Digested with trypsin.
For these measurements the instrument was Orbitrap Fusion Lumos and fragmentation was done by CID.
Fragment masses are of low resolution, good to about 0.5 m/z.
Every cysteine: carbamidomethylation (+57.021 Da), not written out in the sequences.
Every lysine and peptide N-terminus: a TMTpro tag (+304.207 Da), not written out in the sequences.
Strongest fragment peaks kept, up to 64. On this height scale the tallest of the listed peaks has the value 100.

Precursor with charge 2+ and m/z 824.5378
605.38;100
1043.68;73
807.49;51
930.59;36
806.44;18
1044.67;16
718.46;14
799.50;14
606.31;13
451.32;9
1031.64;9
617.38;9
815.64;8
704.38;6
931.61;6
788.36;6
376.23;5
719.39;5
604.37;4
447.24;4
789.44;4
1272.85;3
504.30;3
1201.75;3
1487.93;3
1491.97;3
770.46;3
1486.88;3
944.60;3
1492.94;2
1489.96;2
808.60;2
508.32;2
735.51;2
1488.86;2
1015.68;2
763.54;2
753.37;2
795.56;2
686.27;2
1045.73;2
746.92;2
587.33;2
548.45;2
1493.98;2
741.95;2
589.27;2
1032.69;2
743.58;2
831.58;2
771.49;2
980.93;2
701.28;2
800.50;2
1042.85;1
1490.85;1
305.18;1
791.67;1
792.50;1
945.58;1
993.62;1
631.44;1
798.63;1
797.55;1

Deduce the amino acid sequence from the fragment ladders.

For the precursor at m/z 824.5378 in charge state 2+, the neutral mass is 1647.061 Da.

y series, read from the C-terminus, beginning at water plus a proton (19.018):
y1 451.32: +432.30 = K(+304.21)
y2 508.32: +57.00 = G
y3 605.38: +97.06 = P
y4 718.46: +113.08 = L/I
y6 944.60: +226.14 = a gap, perhaps E + P, or L/I + L/I
y7 1031.64: +87.04 = S
y9 1201.75: +170.11 = a gap, perhaps A + V, or G + L/I
y10 1272.85: +71.10 = A
Last y ion to whole peptide (MH+): 375.22 = A with the terminal +304.21

b ladder (N-terminus first), start = proton (1.007):
b1 376.23: +375.22 = A with the terminal +304.21
b2 447.24: +71.01 = A
b3 504.30: +57.06 = G
b4 617.38: +113.08 = L/I
b5 704.38: +87.00 = S
b7 930.59: +226.21 = a gap, perhaps E + P, or L/I + L/I
b8 1043.68: +113.09 = L/I
Last b ion to whole peptide (MH+, less water): 586.38 = an unresolved gap

These steps get as far as AAGLS{226.21}LPGK, leaving the gaps open. L is written for L/I.

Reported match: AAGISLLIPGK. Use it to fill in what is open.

226.21 Da is LL, whose residues add up to 226.168.
Peptide mass: 1647.058 Da (calculated).

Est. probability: 99%
Peak annotations:
b1: 376.23
b2: 447.24
y1: 451.32
b3: 504.30
y2: 508.32
y3: 605.38
y3 13C: 606.31
b4: 617.38
b5-H2O: 686.27
b5: 704.38
y4: 718.46
y4 13C: 719.39
b6-H2O: 799.50
b6-H2O 13C: 800.50
prec-H2O++: 815.64
b7: 930.59
b7 13C: 931.61
y6: 944.60
y6 13C: 945.58
a8: 1015.68
y7: 1031.64
y7 13C: 1032.69
b8: 1043.68
b8 13C: 1044.67
y9: 1201.75
y10: 1272.85